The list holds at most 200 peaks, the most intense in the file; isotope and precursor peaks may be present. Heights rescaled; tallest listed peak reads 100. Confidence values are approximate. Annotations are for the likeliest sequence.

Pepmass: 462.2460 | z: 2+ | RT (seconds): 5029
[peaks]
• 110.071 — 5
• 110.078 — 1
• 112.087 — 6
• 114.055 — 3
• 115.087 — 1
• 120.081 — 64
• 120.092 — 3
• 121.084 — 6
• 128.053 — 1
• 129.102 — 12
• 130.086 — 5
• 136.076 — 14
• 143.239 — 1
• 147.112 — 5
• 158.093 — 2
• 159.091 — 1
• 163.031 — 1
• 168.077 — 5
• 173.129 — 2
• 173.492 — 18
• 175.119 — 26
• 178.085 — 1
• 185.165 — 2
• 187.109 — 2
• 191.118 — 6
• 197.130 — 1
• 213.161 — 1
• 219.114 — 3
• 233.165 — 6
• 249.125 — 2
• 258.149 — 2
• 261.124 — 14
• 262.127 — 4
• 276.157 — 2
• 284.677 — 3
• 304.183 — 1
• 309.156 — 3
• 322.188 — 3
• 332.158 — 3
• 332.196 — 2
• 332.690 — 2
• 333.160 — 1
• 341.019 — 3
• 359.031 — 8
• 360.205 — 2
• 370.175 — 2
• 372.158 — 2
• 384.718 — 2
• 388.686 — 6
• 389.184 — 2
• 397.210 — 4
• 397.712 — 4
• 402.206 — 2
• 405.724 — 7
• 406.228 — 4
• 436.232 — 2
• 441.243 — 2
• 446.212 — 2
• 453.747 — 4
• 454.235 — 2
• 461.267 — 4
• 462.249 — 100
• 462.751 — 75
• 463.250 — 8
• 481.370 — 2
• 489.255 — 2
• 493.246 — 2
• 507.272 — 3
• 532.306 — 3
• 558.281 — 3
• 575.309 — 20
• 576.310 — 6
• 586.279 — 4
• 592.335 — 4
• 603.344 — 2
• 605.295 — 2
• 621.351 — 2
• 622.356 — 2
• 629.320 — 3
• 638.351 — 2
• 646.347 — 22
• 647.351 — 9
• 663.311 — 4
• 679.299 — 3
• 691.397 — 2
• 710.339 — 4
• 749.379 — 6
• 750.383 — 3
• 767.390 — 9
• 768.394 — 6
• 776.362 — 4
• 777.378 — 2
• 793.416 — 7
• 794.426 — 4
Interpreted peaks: 175.119: y1 +R; 592.335: y4 +NFR; 332.196: y5++ +A; 405.724: y6++ +F; 114.055: b1 +(ac)-A; 261.124: b2 +F; 332.158: b3 +A; 446.212: b4 +N; 749.379: b6 +FR; 158.093: y1-NH3; 575.309: y4-NH3; 646.347: y5-NH3; 793.416: y6-NH3; 397.210: y6-NH3++; 462.249: parent++; 191.118: internal FA-CO; 219.114: internal FA; 333.160: internal FAN; 112.087: Imm-R-NH3; 120.081: Imm-F; 121.084: Imm-F iso1; 262.127: b2 iso1; 397.712: y6-NH3++ iso1; 406.228: y6++ iso1; 462.751: parent++ iso1; 463.250: parent++ iso2; 576.310: y4-NH3 iso1; 647.351: y5-NH3 iso1; 750.383: b6 iso1; 794.426: y6-NH3 iso1
Peptide: (ac)-AFANFRR
Confidence in the match: probable, 90%
Elemental formula: C42H62N14O10 | Share of listed intensity explained: 67% | Bond coverage: 5 of 6 | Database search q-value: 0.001 | From protein: Serine/threonine-protein kinase 10 (STK10, O94804) | Species: Homo sapiens | Neutral mass: 922.477 Da | Order not shown by the fragments: F5-R6

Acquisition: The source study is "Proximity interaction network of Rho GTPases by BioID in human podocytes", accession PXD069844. The sample was obtained from Homo sapiens. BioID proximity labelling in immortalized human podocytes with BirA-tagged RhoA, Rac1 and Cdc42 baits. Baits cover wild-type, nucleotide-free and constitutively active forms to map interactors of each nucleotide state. The proteins underwent trypsin digestion. The spectra were recorded on Orbitrap Fusion.